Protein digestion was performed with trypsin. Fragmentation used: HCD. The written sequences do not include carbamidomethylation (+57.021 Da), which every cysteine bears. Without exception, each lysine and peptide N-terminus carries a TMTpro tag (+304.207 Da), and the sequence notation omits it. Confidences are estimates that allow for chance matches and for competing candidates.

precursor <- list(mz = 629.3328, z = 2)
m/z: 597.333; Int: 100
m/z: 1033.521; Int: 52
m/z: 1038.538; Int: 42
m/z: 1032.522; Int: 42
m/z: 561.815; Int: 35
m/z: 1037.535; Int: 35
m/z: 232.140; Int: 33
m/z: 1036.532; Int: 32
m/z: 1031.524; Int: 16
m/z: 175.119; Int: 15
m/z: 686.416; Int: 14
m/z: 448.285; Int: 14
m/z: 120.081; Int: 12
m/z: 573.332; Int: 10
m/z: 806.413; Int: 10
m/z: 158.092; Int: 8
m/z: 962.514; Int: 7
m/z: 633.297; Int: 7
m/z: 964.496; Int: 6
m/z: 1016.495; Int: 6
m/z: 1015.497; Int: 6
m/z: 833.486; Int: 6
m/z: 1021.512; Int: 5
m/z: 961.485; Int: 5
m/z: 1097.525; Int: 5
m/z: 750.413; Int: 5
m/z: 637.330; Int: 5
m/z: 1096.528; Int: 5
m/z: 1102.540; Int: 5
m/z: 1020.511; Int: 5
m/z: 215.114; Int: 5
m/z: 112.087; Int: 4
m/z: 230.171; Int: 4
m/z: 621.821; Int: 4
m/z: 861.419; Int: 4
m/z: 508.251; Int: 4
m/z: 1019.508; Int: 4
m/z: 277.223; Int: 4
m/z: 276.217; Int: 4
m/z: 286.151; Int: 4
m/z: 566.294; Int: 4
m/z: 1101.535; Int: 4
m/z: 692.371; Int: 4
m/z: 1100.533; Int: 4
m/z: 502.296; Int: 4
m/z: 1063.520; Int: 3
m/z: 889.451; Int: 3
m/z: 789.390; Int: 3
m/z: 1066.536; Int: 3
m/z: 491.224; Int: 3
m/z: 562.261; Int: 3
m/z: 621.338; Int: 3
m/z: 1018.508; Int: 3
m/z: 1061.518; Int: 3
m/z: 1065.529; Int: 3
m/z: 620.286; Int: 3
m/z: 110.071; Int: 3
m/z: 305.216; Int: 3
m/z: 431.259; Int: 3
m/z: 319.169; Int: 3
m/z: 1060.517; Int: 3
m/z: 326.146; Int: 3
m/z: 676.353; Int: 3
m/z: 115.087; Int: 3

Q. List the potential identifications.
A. M(+15.99)NALFEGR (near certain, 99%)

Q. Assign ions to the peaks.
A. 597.333 (prec-CH4SO++); 232.140 (y2); 175.119 (y1); 686.416 (b4-CH4SO); 120.081 (imm. F); 573.332 (b3-CH4SO); 806.413 (y7); 158.092 (y1-NH3); 833.486 (b5-CH4SO); 750.413 (b4); 637.330 (b3); 215.114 (y2-NH3); 112.087 (imm. R-NH3); 508.251 (y4); 566.294 (b2); 692.371 (y6); 502.296 (b2-CH4SO); 789.390 (y7-NH3); 1066.536 (b7-H2O isotope); 491.224 (y4-NH3); 621.338 (y5); 1065.529 (b7-H2O); 305.216 (tag ion)

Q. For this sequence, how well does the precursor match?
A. The calculated m/z is 629.3327, so the error is +0.2 ppm.

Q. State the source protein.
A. Pinin (PNN, Q9H307), residues 263 to 270.